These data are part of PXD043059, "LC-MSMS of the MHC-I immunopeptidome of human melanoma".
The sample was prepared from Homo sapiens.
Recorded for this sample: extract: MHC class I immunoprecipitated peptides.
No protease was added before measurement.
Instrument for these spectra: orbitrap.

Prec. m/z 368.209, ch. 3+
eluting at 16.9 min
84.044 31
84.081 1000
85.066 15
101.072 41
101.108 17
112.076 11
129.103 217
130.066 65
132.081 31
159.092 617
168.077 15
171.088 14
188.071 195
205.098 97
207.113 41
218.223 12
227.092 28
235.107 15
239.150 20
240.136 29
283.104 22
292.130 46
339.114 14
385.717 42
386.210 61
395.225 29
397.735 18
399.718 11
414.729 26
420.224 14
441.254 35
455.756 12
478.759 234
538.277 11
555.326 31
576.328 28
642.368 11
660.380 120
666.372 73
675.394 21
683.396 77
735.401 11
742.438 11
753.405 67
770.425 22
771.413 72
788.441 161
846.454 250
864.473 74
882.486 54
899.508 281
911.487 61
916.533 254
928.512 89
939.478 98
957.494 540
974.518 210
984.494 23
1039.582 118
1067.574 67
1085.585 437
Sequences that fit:
1. KQGNVRKSW (secure)
PTMs: none
Formula: C48H79N17O13
Calculated mass: 1101.6043 Da
Intensity explained: 54%
Bond coverage: 8 of 8
Organism: Homo sapiens
Marked peaks: immonium Q-17 at 84.044, immonium K-17 at 84.081, immonium Q at 101.072, a1 at 101.108, immonium W at 159.092, y1 at 205.098, b2-18 at 239.150, b2-17 at 240.136, y2 at 292.130, y6(2+) at 395.225, b7-17(2+) at 397.735, y7-18(2+) at 414.729, y3 at 420.224, b8-17(2+) at 441.254, y8-18(2+) at 478.759, y4 at 576.328, b6-17 at 666.372, y5 at 675.394, b6 at 683.396, y7 at 846.454, y8-17 at 957.494, y8 at 974.518